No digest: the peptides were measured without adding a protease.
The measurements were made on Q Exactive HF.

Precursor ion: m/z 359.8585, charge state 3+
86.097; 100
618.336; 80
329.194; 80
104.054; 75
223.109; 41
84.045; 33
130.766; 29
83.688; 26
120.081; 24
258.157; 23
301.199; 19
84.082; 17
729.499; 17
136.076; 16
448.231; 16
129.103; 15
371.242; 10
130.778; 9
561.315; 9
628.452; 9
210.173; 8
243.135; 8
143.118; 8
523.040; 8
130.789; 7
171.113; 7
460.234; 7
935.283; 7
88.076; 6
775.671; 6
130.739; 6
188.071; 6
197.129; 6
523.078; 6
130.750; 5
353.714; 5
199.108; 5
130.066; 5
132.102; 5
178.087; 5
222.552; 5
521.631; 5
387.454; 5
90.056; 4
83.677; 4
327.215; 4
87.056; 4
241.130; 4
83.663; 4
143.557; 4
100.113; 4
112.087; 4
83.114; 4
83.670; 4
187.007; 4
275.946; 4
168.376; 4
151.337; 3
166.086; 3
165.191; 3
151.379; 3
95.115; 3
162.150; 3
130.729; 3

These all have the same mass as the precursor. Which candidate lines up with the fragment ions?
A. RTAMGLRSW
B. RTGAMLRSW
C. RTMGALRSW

A

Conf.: 0.99
Peak annotations: 448.231: y(3) +RSW | 561.315: y(4) +L | 618.336: y(5) +G | 258.157: b(2) +RT | 329.194: b(3) +A | 460.234: b(4) +M | 241.130: b(2)-NH3 | 301.199: a(3) | 143.118: int(GL-CO) | 171.113: int(GL) | 327.215: int(GLR) | 86.097: L/I immonium | 104.054: M immonium | 112.087: R-NH3 immonium